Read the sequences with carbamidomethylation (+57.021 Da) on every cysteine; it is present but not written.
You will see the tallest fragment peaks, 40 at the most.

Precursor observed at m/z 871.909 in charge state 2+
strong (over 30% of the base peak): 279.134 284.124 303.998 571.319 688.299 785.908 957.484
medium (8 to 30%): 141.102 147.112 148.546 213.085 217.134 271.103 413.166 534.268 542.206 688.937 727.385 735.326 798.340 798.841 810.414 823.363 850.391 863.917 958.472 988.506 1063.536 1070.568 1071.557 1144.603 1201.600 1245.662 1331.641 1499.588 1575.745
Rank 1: PADEEMLFIYSHYK (99%)
Mods: none | Chemical formula: C81H115N17O24S | Intensity explained: 25% | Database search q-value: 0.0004 | From protein: Acyl-CoA-binding protein (DBI, P07107) | Taxon: Bos taurus | Observed mass: 1741.803 Da | Stretches of unproven order: P1-D3, I9-Y10, S11-Y13
Labelled peaks: [(284.124, "b3"), (957.484, "y7"), (1201.600, "y9"), (1070.568, "y8"), (810.414, "y6"), (542.206, "b5"), (534.268, "y4"), (413.166, "b4"), (141.102, "a2"), (147.112, "y1")]

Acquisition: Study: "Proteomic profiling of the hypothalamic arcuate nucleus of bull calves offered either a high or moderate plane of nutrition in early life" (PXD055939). Biological source: Bos taurus. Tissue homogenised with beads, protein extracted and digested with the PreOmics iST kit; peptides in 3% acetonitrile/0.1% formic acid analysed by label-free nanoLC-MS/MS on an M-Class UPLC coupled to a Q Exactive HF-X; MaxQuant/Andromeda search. Sample conditions: material: hypothalamic arcuate nucleus. Proteolysis: trypsin. The experiment used HCD for fragmentation.